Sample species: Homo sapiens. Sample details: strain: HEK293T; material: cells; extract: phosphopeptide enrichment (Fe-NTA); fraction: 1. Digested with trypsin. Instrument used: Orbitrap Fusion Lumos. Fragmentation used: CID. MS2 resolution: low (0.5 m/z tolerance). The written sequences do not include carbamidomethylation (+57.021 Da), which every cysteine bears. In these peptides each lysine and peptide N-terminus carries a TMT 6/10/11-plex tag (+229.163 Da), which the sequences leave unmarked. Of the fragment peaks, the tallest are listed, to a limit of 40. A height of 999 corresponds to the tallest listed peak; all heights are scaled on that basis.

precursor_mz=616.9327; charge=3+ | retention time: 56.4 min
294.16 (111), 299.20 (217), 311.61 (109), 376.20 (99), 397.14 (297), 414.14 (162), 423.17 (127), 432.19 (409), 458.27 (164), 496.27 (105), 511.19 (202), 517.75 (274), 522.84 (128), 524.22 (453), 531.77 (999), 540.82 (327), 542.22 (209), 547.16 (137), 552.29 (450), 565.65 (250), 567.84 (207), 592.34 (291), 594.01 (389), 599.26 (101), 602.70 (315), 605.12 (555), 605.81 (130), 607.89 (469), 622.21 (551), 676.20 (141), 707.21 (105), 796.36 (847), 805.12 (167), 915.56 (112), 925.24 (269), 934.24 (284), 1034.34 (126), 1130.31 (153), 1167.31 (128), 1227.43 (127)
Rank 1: S(+79.97)PQPPVEEEDEHF
Estimated confidence: 99%
Other possibilities: none found
Modified residues: phosphorylation on S1
Chemical formula: C75[13C]4H115N17[15N]O31P
Calculated monoisotopic mass: 1847.7818 Da
Intensity explained: 45%
Cleavages seen: 8 of 12
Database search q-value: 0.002
Protein's organism: Homo sapiens
Peptide ends: one end was not made by the enzyme
Ions assigned: b1 397.14 | y3-H2O 414.14 | y3 432.19 | b6^2+ 458.27 | b7^2+ 522.84 | b3-H3PO4 524.22 | y4 547.16 | y9^2+ 565.65 | a3 594.01 | b9-H3PO4^2+ 602.70 | b3-NH3 or y10-H2O^2+ 605.12 | b3 622.21 | y5 676.20 | y6 805.12 | b6 915.56 | y7 934.24 | y9 1130.31 | y10 1227.43